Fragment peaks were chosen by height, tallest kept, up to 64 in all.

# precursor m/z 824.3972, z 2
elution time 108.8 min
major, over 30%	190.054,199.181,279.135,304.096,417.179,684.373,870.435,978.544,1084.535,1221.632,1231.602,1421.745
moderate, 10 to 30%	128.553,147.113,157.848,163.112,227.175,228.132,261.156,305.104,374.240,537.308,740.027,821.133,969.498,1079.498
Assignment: (ac)-M(ox)NLFDVADFYINK, 0.90
Modified residues: acetylation on the N-terminus and oxidation on M1; Monoisotopic mass: 1646.7650 Da; Matched intensity: 57%; Cleavages seen: 11 of 12; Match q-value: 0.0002; Protein's organism: Saccharomyces cerevisiae; Precursor neutral mass: 1646.780 Da
Ion assignments: 147.113 [y_1+], 190.054 [b_1+], 261.156 [y_2+], 304.096 [b_2+], 374.240 [y_3+], 417.179 [b_3+], 537.308 [y_4+], 684.373 [y_5+], 870.435 [y_7+], 969.498 [y_8+], 1084.535 [y_9+], 1231.602 [y_10+]

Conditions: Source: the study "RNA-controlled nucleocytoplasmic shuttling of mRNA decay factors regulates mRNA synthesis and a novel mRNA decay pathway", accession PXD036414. The material is from Saccharomyces cerevisiae. Sample details: treatment: anti-FLAG pull-down (bait Xrn1-FLAG); extract: SDS-PAGE in-gel tryptic digest. The protease used was trypsin. Spectra were acquired by HCD fragmentation; the instrument was Q Exactive.